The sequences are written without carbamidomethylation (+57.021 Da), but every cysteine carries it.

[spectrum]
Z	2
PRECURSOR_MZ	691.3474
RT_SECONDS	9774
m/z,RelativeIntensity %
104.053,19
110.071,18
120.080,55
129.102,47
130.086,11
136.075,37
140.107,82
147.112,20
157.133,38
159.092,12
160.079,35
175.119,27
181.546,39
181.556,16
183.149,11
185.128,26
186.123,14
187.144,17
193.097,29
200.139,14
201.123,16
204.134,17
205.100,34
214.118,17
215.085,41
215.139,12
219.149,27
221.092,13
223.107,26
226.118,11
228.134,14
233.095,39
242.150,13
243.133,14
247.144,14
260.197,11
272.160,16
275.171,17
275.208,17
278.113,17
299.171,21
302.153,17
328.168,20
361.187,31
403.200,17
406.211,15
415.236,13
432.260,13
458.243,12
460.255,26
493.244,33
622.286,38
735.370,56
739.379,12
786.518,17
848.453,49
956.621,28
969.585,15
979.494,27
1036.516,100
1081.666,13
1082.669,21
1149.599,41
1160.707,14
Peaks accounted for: [(104.053, "immonium M"), (129.102, "y1-H2O+"), (130.086, "y1-NH3+"), (147.112, "y1+"), (186.123, "y2-H2O+"), (204.134, "y2+"), (205.100, "a2+"), (215.085, "b2-H2O+"), (233.095, "b2+"), (272.160, "TIG internal"), (275.171, "y3+"), (302.153, "IGM internal"), (328.168, "b3-H2O+"), (403.200, "b4+"), (406.211, "y4+"), (415.236, "IGML internal"), (493.244, "y5+"), (622.286, "y6+"), (735.370, "y7+"), (848.453, "y8+"), (979.494, "y9+"), (1036.516, "y10+"), (1149.599, "y11+")]
Candidate: MTIGMLIESMAGK (0.99)
Mods: none | Formula: C58H104N14O18S3 | Matched intensity: 44% | Backbone bonds with an ion: 11 of 12 | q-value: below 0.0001 | Species: Homo sapiens | Precursor neutral mass: 1380.680 Da | Residues the ladder does not order: M1-T2

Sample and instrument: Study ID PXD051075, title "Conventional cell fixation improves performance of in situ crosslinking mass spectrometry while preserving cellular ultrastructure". The study covers Escherichia coli and Homo sapiens. Conditions of this sample: strain: A549; material: cells; treatment: 4% formaldehyde fixation; dose: 1 mM labeling reagent; time: 30 min labeling; medium: Ham's F-12K with 10% FBS. Protease used: trypsin. Setup: Orbitrap Eclipse, HCD.